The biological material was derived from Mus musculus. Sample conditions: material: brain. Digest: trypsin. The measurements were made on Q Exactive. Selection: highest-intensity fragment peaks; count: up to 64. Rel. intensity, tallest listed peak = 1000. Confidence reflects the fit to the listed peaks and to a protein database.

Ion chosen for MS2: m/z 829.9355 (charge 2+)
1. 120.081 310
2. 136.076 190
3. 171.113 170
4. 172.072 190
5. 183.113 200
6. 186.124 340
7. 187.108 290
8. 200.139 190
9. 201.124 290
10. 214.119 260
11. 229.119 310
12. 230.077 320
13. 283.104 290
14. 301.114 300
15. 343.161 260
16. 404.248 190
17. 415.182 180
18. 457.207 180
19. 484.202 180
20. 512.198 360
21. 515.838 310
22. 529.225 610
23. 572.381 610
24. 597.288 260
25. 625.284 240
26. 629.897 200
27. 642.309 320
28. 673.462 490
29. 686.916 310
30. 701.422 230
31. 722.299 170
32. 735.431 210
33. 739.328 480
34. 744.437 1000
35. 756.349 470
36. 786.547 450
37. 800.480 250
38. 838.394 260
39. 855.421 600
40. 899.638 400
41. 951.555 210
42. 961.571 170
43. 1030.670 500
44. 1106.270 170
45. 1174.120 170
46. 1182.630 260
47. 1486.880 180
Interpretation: EDLGNSVGSVEALLQK
Confidence: 0.60
Precursor neutral mass: 1657.856 Da
Fragment ions:
572.381,y5
701.422,y6
800.480,y7
415.182,b4
529.225,b5
512.198,b5-NH3